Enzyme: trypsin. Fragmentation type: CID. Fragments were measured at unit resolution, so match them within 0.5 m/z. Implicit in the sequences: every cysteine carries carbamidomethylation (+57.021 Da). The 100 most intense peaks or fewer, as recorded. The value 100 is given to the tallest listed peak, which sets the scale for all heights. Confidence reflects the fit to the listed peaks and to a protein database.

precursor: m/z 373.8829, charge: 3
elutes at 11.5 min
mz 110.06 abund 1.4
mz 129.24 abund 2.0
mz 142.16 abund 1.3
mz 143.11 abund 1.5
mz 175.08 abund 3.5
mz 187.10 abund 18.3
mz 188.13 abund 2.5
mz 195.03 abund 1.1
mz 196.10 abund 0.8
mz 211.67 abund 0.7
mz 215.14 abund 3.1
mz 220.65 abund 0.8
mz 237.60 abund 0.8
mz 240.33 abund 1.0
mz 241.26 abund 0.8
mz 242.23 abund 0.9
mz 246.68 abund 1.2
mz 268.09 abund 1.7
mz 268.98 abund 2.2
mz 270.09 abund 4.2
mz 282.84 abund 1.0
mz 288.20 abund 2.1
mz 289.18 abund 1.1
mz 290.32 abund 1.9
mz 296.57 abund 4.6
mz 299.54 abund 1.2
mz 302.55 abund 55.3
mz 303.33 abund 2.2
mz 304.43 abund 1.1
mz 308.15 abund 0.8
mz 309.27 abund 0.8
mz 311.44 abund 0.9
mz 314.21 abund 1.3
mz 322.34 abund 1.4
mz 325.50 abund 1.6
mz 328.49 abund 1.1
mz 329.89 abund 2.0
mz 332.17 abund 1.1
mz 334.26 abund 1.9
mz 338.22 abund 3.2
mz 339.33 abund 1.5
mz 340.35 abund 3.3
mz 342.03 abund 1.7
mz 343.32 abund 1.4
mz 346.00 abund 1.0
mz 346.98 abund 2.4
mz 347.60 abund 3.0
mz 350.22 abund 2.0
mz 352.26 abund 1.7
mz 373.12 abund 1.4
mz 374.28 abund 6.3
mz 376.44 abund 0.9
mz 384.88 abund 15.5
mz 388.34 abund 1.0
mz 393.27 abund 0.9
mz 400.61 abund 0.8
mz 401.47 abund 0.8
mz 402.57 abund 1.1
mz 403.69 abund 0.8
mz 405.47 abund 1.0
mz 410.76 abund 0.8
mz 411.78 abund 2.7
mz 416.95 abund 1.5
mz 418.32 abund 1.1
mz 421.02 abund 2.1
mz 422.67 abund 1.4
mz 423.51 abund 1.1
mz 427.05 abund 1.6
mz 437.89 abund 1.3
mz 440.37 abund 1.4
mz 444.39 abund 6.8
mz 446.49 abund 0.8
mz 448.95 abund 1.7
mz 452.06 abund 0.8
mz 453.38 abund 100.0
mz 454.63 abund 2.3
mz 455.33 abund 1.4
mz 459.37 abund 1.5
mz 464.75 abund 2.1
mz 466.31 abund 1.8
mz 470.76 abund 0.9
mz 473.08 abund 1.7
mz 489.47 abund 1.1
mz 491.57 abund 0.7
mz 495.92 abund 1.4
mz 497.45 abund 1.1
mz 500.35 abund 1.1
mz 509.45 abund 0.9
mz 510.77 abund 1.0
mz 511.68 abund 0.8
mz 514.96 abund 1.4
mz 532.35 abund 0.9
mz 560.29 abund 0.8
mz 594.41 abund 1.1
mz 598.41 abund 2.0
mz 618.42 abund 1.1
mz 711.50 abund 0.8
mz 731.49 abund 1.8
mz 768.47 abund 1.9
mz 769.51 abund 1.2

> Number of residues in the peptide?
10 amino acid residues.

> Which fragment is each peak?
y(1)	175.08
y(5)	598.41
y(7)++	384.88
y(8)++	453.38
y(8)+++	302.55
b(2)	215.14
y(8)-H2O++	444.39
b(6)-H2O++	288.20
a(2)	187.10

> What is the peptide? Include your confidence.
TIHGLASHKR - confident, 98%